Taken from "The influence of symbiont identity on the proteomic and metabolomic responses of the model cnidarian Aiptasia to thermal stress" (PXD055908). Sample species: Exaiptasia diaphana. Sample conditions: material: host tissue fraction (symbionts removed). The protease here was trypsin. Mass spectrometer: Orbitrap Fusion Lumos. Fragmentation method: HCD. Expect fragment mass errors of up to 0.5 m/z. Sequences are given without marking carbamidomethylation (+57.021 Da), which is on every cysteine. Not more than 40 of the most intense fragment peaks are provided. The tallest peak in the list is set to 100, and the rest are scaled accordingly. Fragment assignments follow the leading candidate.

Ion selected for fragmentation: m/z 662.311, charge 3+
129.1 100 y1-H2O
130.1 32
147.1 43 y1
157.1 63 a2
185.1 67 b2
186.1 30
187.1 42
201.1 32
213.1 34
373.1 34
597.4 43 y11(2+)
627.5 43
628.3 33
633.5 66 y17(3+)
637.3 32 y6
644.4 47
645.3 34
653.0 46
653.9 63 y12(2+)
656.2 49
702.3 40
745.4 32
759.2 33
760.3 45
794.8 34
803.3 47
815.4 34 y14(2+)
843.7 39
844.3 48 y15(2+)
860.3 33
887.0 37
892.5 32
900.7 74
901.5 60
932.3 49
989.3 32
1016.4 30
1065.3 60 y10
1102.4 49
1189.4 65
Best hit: SPNGCYLKGEQNGTFNAK
Confidence in the match: good, 90%
Lower-ranked matches: none found
Elemental formula: C84H129N25O29S
Calculated mass: 1983.9109 Da
Share of listed intensity explained: 34%
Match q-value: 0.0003
Source protein: Fascin (A0A913XDN7)
Position in protein: 451-468
Organism: Exaiptasia diaphana